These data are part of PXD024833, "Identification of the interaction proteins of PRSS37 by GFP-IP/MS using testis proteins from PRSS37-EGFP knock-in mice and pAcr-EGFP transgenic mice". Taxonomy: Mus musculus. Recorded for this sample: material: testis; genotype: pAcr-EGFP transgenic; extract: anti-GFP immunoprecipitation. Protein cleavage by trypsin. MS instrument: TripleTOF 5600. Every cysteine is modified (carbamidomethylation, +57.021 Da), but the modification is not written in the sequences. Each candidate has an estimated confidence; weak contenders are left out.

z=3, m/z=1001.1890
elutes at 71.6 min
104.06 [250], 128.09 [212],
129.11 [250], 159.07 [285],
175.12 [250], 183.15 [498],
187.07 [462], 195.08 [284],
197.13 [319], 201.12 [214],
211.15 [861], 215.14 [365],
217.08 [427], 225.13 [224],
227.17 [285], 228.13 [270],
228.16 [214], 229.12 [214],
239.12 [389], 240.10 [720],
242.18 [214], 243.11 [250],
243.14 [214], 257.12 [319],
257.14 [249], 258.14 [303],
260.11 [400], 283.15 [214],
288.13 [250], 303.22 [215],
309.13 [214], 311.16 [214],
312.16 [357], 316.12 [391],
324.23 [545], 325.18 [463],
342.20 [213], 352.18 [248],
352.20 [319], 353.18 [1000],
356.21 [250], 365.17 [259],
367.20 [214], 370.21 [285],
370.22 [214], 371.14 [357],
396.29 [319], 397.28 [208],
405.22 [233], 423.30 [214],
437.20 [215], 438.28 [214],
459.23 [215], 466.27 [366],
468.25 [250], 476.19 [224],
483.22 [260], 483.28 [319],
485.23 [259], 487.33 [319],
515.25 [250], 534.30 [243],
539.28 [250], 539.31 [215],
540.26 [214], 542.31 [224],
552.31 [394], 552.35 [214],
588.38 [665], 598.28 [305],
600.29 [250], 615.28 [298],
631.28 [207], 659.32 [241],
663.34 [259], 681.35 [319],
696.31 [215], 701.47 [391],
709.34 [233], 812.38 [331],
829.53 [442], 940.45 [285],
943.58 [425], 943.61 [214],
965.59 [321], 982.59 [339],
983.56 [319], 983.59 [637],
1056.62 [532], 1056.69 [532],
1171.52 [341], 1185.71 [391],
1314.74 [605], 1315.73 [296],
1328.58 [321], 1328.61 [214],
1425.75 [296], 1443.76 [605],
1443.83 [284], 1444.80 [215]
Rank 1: QQLLSEMQATTDVLEEEINQLTALKR
Chance of being right: 90%
PTMs: none | Calculated mass: 3000.5438 Da | Intensity explained: 30% | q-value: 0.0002 | Order taken from the database: L4-L14, E17-I18, A23-L24, K25-R26
Assignments: M immonium at 104.06, b2-H2O at 239.12, b2-NH3 at 240.10, b2 at 257.12, y2 at 303.22, b3-H2O at 352.20, b3-NH3 at 353.18, b3 at 370.21, b4-NH3 at 466.27, y4 at 487.33, b5-H2O at 552.31, y5 at 588.38, b6-H2O at 681.35, y6 at 701.47, b7-H2O at 812.38, y7 at 829.53, b8-H2O at 940.45, y8 at 943.58, y10 at 1185.71, y11 at 1314.74, b12-H2O at 1328.61, y12-H2O at 1425.75, y12 at 1443.76